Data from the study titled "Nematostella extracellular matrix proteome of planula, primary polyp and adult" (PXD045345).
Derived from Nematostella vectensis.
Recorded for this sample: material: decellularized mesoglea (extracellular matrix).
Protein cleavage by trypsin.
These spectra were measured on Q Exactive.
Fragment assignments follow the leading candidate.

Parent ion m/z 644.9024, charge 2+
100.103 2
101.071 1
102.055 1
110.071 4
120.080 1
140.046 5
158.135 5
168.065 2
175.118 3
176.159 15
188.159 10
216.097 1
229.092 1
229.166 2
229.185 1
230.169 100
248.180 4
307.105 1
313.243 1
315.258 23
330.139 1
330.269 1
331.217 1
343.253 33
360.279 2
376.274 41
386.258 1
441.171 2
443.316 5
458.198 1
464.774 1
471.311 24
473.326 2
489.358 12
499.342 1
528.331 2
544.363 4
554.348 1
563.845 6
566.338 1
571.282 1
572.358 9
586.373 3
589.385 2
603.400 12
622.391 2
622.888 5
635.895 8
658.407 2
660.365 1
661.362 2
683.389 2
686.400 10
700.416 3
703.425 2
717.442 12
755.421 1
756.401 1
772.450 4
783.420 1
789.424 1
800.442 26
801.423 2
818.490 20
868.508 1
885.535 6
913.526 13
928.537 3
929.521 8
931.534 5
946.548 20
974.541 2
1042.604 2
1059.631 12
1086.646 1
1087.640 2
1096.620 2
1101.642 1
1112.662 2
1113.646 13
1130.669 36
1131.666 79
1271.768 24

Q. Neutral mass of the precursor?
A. First m/z − 1.00728, then × 2: 1287.790 Da.

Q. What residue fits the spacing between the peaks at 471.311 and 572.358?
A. Peak-to-peak difference 101.047; matches threonine (T), residue mass 101.048.

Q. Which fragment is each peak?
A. Q immonium 101.071; int. TN 216.097; int. NN 229.092; tag ion 230.169; a1 315.258; int. TNN 330.139; b1 343.253; y1 376.274; a2 443.316; int. QTNN 458.198; y6-18^2 464.774; b2 471.311; y2 489.358; a3 544.363; b3-18 554.348; b3 572.358; y3-17 586.373; y3 603.400; precursor-18^2 635.895; a4 658.407; b4 686.400; y4-17 700.416; y4 717.442; a5 772.450; b5-17 783.420; b5 800.442; y5 818.490; a6 885.535; b6 913.526; y6-18 928.537; y6-17 929.521; y6 946.548

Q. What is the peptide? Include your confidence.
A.
- [+229.1629]-LQTNNIK[+229.1629] (99%)

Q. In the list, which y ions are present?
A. y1, y2, y3, y4, y5 and y6.

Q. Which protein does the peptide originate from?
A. WASH complex subunit strumpellin (NEMVEDRAFT_v1g176303, A7T1T2), residues 166 to 172.